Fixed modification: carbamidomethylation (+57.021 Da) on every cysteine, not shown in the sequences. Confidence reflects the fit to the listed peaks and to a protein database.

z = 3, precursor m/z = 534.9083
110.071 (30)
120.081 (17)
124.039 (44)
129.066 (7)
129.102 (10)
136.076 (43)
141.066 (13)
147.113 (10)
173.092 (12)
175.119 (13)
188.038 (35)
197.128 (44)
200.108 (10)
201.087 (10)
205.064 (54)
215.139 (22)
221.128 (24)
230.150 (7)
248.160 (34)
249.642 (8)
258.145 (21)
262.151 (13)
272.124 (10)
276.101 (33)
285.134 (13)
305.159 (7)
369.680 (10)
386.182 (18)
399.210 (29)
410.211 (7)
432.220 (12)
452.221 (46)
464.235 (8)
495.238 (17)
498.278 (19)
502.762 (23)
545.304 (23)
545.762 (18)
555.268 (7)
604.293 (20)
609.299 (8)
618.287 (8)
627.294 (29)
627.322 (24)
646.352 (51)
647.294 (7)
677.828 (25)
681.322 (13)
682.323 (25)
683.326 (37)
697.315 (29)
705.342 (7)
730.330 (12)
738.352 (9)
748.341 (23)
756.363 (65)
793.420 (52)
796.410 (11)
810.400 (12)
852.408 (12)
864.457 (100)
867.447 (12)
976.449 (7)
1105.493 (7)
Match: EIYTH[Oxidation]FTCATDTK
Chance of being right: 0.25
Observed mass: 1601.703 Da
Fragment ions: y1 +K = 147.113, y2 +T = 248.160, y4 +TD = 464.235, y1-H2O = 129.102, y2-H2O = 230.150, y3-H2O^2+ = 173.092, a2 = 215.139, H immonium = 110.071, F immonium = 120.081, Y immonium = 136.076

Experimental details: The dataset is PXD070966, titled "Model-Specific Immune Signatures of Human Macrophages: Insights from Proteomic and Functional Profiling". Source organism: Homo sapiens. Experimental condition: material: PBMC-derived macrophages; treatment: IFN-gamma; dose: 10 ng/mL; time: 48 h; medium: RPMI-1640 with 5% human serum and M-CSF. The proteins were cleaved with trypsin. The instrument was Orbitrap Exploris 480, and the fragmentation method was HCD.